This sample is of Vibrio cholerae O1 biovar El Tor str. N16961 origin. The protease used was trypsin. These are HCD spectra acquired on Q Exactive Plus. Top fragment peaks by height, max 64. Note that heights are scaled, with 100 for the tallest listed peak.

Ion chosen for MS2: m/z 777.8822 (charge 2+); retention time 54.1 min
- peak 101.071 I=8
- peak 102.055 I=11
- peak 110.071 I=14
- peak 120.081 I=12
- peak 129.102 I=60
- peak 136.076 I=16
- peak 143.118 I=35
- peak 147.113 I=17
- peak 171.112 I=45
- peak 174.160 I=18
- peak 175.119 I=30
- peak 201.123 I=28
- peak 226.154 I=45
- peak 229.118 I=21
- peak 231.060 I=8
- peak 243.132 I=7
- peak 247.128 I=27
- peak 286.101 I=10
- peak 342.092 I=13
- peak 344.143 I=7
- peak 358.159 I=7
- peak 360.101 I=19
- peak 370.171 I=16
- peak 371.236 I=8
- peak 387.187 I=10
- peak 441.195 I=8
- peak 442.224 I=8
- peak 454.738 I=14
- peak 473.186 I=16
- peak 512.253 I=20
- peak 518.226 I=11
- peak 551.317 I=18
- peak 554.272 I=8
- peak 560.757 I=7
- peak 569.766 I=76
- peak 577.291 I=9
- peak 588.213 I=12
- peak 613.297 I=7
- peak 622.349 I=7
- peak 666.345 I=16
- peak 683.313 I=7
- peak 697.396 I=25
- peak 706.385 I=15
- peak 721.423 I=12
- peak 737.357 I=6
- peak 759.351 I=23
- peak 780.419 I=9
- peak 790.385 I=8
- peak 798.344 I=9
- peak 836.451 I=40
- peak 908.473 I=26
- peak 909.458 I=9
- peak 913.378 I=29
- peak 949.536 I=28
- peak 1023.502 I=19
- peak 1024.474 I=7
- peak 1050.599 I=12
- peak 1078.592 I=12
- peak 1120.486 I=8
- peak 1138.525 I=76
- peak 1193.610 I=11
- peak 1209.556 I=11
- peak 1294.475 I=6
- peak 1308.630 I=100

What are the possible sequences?
VAPKPEVDLEDDID
Confidence in the match: secure

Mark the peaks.
  247.128 y2
  171.112 b2
  622.349 b6
  721.423 b7
  836.451 b8
  949.536 b9
  1193.610 b11
  1308.630 b12
  229.118 y2-H2O
  344.143 y3-H2O
  588.213 y5-H2O
  143.118 a2
  342.092 int. EDD-H2O
  358.159 int. DLE
  360.101 int. EDD
  441.195 int. PEVD
  473.186 int. DLED
  551.317 int. PKPEV
  666.345 int. PKPEVD
  102.055 Imm-E

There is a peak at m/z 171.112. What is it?
Peak m/z 171.112 -> b2: the first 2 residues (VA), charge 1+.

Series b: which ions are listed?
b2, b6, b7, b8, b9, b11 and b12.

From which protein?
ATP-dependent RNA helicase, DEAD box family (VC_A0061, Q9KNA4), residues 439 to 452.